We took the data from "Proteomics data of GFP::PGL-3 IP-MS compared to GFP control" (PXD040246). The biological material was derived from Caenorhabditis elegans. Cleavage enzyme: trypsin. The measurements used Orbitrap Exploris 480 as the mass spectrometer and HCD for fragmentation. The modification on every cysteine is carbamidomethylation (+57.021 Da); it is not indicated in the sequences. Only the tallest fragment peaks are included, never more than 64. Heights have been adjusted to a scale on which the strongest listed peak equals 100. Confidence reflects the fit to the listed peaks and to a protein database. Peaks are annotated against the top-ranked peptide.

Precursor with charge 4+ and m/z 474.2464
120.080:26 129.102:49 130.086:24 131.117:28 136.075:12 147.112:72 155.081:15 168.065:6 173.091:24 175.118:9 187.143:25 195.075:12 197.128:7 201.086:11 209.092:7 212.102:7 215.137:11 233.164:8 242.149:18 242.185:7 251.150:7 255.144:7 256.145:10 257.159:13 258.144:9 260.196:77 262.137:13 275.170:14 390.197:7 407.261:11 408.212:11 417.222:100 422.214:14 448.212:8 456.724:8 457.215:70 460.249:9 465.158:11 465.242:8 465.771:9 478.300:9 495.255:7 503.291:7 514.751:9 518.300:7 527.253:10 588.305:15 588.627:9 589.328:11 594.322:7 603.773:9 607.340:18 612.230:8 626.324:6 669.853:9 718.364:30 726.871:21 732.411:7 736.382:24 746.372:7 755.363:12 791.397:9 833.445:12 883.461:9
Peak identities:
147.112	y1
129.102	y1-H2O
718.364	y12-NH3 2+
130.086	y1-NH3
726.871	y12 2+
242.149	b2
275.170	y2
257.159	y2-H2O
755.363	y6
527.253	y4
669.853	y11 2+
791.397	y13 2+
258.144	y2-NH3
883.461	y7
390.197	y3
626.324	y5
Match: LQAENNDLLKEVHDQK (99%)
Modifications: none; Calculated monoisotopic mass: 1892.9592 Da; Share of listed intensity explained: 29%; Backbone bonds with an ion: 11 of 15; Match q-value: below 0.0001; From protein: Paramyosin (unc-15, P10567); Location: 207-222; Order not fixed by the main ion series: L1-Q2, N6-L9